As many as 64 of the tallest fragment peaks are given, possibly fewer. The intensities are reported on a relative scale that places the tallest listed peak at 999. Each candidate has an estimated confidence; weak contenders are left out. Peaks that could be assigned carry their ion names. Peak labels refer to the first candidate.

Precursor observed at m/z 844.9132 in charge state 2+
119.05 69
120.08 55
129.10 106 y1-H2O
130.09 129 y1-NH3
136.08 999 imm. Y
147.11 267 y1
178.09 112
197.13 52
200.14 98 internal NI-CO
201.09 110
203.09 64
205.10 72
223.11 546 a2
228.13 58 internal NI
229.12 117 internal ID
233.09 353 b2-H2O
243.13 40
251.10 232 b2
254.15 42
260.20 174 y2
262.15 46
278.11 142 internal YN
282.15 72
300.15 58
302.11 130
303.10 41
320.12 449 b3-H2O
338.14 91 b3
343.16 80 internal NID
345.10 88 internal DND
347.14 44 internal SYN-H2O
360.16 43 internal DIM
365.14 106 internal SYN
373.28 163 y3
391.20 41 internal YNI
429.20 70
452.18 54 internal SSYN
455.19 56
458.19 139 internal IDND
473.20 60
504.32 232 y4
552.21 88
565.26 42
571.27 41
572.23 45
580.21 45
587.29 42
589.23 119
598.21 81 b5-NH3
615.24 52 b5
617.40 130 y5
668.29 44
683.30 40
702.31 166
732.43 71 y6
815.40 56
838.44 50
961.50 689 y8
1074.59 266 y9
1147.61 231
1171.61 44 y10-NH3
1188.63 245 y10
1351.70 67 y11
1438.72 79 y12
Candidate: YSSYNIDNDIMLIK
Assignment confidence: confident, 99%
Theoretical neutral mass: 1687.8127 Da | Error: -0.5 ppm | Explained intensity: 75% | Cleavages seen: 11 of 13 | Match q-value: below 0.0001 | Measured neutral mass: 1687.812 Da | Order not shown by the fragments: Y1-S2, D7-N8

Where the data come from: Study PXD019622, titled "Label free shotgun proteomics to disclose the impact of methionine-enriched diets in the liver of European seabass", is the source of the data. Material from Dicentrarchus labrax was analysed. Recorded for this sample: material: liver; time: 85 days of feeding. Proteolysis was carried out with trypsin. Instrument | Q Exactive.